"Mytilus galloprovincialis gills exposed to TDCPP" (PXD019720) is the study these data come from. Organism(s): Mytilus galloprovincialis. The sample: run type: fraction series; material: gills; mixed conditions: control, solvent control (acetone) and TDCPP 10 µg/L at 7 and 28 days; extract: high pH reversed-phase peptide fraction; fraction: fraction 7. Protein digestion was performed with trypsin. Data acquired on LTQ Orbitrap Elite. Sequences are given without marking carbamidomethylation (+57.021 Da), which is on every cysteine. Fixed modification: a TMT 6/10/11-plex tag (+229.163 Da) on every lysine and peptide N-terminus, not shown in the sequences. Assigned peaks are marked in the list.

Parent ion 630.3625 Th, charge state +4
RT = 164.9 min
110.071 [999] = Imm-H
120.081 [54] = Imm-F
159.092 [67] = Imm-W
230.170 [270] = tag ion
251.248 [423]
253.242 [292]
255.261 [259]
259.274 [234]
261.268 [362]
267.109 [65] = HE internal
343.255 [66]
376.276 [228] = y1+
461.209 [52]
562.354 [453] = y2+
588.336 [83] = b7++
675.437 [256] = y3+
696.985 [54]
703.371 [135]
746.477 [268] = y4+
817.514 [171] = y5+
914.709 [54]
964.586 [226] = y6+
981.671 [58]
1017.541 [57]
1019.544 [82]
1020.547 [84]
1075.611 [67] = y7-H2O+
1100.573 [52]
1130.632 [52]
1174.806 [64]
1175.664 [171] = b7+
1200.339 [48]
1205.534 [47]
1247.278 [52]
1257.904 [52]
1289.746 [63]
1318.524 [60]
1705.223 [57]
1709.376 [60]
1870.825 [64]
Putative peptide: SKDGTIDIHEFAALWK
Est. probability: 90%
Next best: -
Modified residues: only the fixed ones | Elemental formula: C108[13C]12H187N24[15N]3O31 | Precursor error: +0.4 ppm | Cleavages seen: 7 of 15 | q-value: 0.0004 | Protein: Peflin (MGAL_10B015929, A0A8B6D0Y6) | Location: 193-208 | Protein's organism: Mytilus galloprovincialis